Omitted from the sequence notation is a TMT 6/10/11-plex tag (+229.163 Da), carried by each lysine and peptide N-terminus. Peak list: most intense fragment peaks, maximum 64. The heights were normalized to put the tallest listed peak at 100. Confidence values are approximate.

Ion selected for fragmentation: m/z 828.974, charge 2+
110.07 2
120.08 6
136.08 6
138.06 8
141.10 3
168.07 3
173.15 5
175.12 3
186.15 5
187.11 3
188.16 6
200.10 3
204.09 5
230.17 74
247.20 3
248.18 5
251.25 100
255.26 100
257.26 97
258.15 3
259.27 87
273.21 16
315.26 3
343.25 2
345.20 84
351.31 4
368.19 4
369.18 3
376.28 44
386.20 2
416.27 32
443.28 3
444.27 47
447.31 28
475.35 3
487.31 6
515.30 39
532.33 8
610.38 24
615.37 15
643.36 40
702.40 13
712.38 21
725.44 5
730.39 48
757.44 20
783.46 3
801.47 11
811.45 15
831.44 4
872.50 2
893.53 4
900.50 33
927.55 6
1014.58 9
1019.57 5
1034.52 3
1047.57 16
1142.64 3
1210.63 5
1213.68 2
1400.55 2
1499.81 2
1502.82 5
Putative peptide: DVAQSVAFYAK
Conf.: 99%
PTMs: only the fixed ones; Chemical formula: C71[13C]8H123N15[15N]2O21; Theoretical neutral mass: 1655.9289 Da; Share of listed intensity explained: 56%; Bond coverage: 9 of 10; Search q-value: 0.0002; Protein's organism: Pisum sativum; Precursor neutral mass: 1655.933 Da; Stretches of unproven order: V6-A7
Ions assigned: [(345.20, "b1"), (230.17, "tag ion"), (730.39, "b5"), (444.27, "b2"), (376.28, "y1"), (643.36, "b4"), (515.30, "b3"), (900.50, "b7"), (416.27, "a2"), (447.31, "y2"), (610.38, "y3"), (712.38, "b5-H2O"), (757.44, "y4"), (1047.57, "b8"), (811.45, "b6-H2O"), (615.37, "a4"), (702.40, "a5"), (1014.58, "y7"), (487.31, "a3"), (136.08, "imm(Y)"), (927.55, "y6"), (120.08, "imm(F)"), (1019.57, "a8"), (1210.63, "b9"), (258.15, "int SVA"), (1142.64, "y8"), (200.10, "int AQ"), (187.11, "int SV"), (1213.68, "y9"), (872.50, "a7"), (386.20, "int VAQS")]

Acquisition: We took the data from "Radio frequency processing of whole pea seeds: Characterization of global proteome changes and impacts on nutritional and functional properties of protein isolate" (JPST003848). The sample material stems from Lathyrus oleraceus subsp. oleraceus. The protease used was trypsin. The mass spectrometer was Q Exactive.